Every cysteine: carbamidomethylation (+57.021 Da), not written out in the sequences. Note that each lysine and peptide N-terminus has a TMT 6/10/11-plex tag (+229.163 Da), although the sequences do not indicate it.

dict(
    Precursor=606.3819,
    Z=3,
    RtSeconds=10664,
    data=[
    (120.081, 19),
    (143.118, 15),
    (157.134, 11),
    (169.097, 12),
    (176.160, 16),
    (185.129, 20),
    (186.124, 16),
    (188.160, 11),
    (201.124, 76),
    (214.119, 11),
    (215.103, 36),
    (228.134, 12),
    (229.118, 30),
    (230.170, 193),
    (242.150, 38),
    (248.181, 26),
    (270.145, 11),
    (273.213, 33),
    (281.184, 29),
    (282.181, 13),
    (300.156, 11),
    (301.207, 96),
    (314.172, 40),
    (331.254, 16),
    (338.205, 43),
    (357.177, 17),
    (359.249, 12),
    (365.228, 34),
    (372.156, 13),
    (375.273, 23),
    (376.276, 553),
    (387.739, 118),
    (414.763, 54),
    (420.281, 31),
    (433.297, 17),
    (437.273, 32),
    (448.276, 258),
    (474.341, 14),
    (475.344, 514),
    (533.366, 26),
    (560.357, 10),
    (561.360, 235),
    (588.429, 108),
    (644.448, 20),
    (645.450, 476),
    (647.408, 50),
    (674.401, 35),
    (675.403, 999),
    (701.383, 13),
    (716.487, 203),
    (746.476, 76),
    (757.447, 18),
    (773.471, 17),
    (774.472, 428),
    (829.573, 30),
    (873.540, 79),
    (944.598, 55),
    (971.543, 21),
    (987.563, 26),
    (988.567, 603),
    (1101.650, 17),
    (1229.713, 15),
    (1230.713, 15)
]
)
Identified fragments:
  376.276 y1
  475.344 y2
  588.429 y3
  645.450 y4
  716.487 y5
  829.573 y6
  944.598 y7
  301.207 b1
  448.276 b2
  561.360 b3
  675.403 b4
  774.472 b5
  873.540 b6
  988.567 b7
  1101.650 b8
  1229.713 b10
  359.249 y1-NH3
  757.447 b5-NH3
  971.543 b7-NH3
  273.213 a1
  420.281 a2
  533.366 a3
  647.408 a4
  746.476 a5
  157.134 int(IA-CO)
  185.129 int(IA)
  186.124 int(NV-CO)
  201.124 int(DI-CO)
  214.119 int(NV)
  215.103 int(VD)
  228.134 int(LN)
  229.118 int(DI)
  242.150 int(IAG)
  300.156 int(DIA)
  314.172 int(VVD)
  357.177 int(DIAG)
  120.081 Imm-F
  230.170 tag ion
  1230.713 b10 isotope
Interpretation: AFLNVVDIAGLVK (99%)
Elemental formula: C80[13C]8H147N17[15N]2O21
Mass error: +0.6 ppm
Explained intensity: 90%
Protein match: Obg-like ATPase 1 (OLA1, Q9NTK5)
Organism: Homo sapiens
Neutral mass: 1816.124 Da
Termini: one end was not made by the enzyme

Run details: Organism of origin: Homo sapiens. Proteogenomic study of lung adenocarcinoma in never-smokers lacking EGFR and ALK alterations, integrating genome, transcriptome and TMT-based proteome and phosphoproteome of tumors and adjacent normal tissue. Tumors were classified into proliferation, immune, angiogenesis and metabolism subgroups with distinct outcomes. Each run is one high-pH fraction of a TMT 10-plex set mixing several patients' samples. Conditions of this sample: material: lung tissue; clinical group: never-smoker lung adenocarcinoma without EGFR or ALK alteration; extract: tryptic peptides, high-pH reversed-phase fraction, global proteome; fraction: 4. Digested with trypsin. Note that the data were acquired on Q Exactive with HCD fragmentation.